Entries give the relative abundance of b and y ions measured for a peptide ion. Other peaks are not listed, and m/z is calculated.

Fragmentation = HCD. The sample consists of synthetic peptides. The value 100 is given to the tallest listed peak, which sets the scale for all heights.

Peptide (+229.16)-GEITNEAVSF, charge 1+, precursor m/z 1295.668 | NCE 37
253.118	2	y2
287.192	13	b1
416.234	100	b2
529.318	42	b3
630.366	30	b4
744.409	50	b5
873.452	83	b6
944.489	41	b7
1043.557	6	b8
1130.589	1	b9

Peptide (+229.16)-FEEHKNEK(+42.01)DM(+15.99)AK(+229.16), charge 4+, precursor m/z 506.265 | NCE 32
224.160	2	y2(2+)
297.678	8	y3(2+)
355.191	2	y4(2+)
376.276	100	y1
438.561	3	b8(3+)
440.244	4	y5(2+)
447.313	98	y2
450.742	16	b5(2+)
476.903	27	b9(3+)
507.764	10	b6(2+)
525.915	10	b10(3+)
572.285	24	b7(2+)
594.348	7	y3
657.338	18	b8(2+)
709.375	8	y4
714.852	85	b9(2+)
788.369	7	b10(2+)
900.478	2	b5

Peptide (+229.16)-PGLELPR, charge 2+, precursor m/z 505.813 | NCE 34
175.119	62	y1
272.172	38	y2
384.244	12	b2
385.256	90	y3
497.328	29	b3
514.298	8	y4
626.371	100	b4
627.382	24	y5
684.404	9	y6
739.455	55	b5

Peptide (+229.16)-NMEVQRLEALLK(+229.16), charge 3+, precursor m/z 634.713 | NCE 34
376.276	100	y1
489.360	100	y2
604.296	100	b3
615.329	100	b8(2+)
673.481	100	y4

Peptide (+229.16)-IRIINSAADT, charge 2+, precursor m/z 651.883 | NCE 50
120.066	100	y1
235.092	31	y2
343.254	84	b1
420.287	72	b5(2+)
463.803	47	b6(2+)
499.355	56	b2
612.439	16	b3
725.523	16	b4
839.566	28	b5
926.598	16	b6

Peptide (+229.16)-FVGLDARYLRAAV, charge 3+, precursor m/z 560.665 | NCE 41
189.123	4	y2
377.239	24	b1
416.262	20	y4
424.759	2	y7(2+)
460.277	100	y8(2+)
476.307	13	b2
494.793	4	b7(2+)
529.346	15	y5
533.328	24	b3
576.324	4	b8(2+)
632.866	5	b9(2+)
652.378	2	y12(2+)
692.409	22	y6
746.435	2	b11(2+)
761.440	37	b5
832.477	5	b6

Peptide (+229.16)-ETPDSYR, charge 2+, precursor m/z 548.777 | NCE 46
175.119	100	y1
338.182	10	y2
359.213	41	b1
425.214	65	y3
460.260	27	b2
637.294	11	y5
672.340	50	b4
738.342	9	y6
759.372	12	b5

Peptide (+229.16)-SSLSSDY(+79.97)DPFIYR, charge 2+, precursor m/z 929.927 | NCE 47
175.119	66	y1
317.202	37	b1
338.182	24	y2
404.234	47	b2
451.266	9	y3
517.318	22	b3
598.335	3	y4
604.350	14	b4
691.382	4	b5
695.388	100	y5
806.409	22	b6
1049.439	1	b7
1164.466	8	b8

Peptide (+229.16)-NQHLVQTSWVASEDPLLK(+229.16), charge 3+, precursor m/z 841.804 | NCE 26
350.252	17	y4(2+)
361.711	4	b4(2+)
376.276	26	y1
411.245	9	b5(2+)
475.274	17	b6(2+)
489.360	17	y2
525.798	17	b7(2+)
569.314	30	b8(2+)
602.444	4	y3
609.331	4	b3
662.354	35	b9(2+)
699.497	100	y4
711.888	70	b10(2+)
722.415	13	b4
747.407	52	b11(2+)
790.923	13	b12(2+)
814.524	39	y5
821.483	17	b5
855.444	13	b13(2+)
912.958	52	b14(2+)
943.566	17	y6
949.542	4	b6
1030.598	30	y7
1101.635	39	y8
1137.621	4	b8
1200.704	9	y9

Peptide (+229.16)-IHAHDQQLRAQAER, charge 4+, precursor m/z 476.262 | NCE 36
175.119	40	y1
240.660	29	b2(2+)
304.162	3	y2
311.170	3	b6(3+)
343.254	47	b1
344.708	8	b4(2+)
365.701	3	y6(2+)
375.199	9	y3
402.222	26	b5(2+)
422.243	12	y7(2+)
443.584	3	b9(3+)
451.232	51	y11(3+)
466.251	10	b6(2+)
474.911	8	y12(3+)
480.313	69	b2
503.257	6	y4
509.950	5	b11(3+)
520.598	8	y13(3+)
530.280	13	b7(2+)
533.629	3	b12(3+)
550.302	77	y9(2+)
551.350	45	b3
574.294	19	y5
576.643	3	b13(3+)
607.815	100	y10(2+)
676.345	35	y11(2+)
711.863	21	y12(2+)
764.421	3	b11(2+)
780.393	3	y13(2+)